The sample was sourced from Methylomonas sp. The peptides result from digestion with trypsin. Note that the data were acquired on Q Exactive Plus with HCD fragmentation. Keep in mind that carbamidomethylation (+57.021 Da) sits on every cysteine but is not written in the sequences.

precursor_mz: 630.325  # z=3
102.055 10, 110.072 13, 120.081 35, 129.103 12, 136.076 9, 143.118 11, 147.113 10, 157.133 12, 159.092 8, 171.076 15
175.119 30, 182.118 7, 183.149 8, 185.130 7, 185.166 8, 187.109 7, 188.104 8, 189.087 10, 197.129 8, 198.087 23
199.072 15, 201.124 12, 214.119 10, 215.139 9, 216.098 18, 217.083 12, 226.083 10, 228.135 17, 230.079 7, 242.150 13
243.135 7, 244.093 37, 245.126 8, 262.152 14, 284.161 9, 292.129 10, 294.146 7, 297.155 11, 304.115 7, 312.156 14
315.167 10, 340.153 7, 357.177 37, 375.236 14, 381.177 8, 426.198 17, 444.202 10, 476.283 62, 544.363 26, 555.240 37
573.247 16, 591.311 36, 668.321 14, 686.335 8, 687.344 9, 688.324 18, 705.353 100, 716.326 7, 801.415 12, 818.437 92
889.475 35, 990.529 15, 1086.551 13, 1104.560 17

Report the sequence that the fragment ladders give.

Converting the precursor at m/z 630.325 (3+) to neutral mass gives 1887.953 Da.

y ladder, starting at 19.018 for water plus a proton, read from the C-terminus:
y1 175.119: +156.101 = R
y2 262.152: +87.033 = S
y3 375.236: +113.084 = L/I
y4 476.283: +101.047 = T
y5 591.311: +115.028 = D
y6 705.353: +114.042 = N
y7 818.437: +113.084 = L/I
y8 889.475: +71.038 = A
y9 990.529: +101.054 = T
y10 1104.560: +114.031 = N
Gap from the last y ion to MH+: 784.40 = an unread stretch

The b series goes from the N-terminus, and its starting value is a proton (1.007):
b2 217.083: +216.076 = possibly D + T, or E + S
b? 573.247: +356.164 = an unread stretch
b? 686.335: +113.088 = L/I

Across the two ladders, b 686.335 to the complement of y 1104.560: 99.07 = V

Partial sequence: <216.076><356.164>LVNTALNDTLSR. Each L may be isoleucine.

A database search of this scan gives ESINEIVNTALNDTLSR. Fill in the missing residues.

216.076 Da is ES, whose residues add up to 216.075.
356.164 Da is INE, whose residues add up to 356.170.
The peptide's calculated mass is 1887.954 Da.

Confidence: secure
Fragment assignments: a1 102.055; internal-AL-CO 157.133; y1 175.119; internal-AL 185.130; internal-NT-CO 188.104; a2 189.087; internal-TL-H2O 197.129; internal-NT-H2O 198.087; b2-H2O 199.072; internal-SI 201.124; internal-VN 214.119; internal-TL 215.139; internal-NT 216.098; b2 217.083; internal-NE-H2O 226.083; internal-IN 228.135; internal-ND 230.079; internal-EI 243.135; internal-NE 244.093; y2-NH3 245.126; y2 262.152; internal-SIN-H2O 297.155; b3-H2O 312.156; internal-SIN 315.167; internal-INE 357.177; y3 375.236; b4-H2O 426.198; y4 476.283; b5-H2O 555.240; b5 573.247; y5 591.311; b6-H2O 668.321; b6 686.335; y6-H2O 687.344; y6-NH3 688.324; y6 705.353; y7-NH3 801.415; y7 818.437; y8 889.475; y9 990.529; y10-H2O 1086.551; y10 1104.560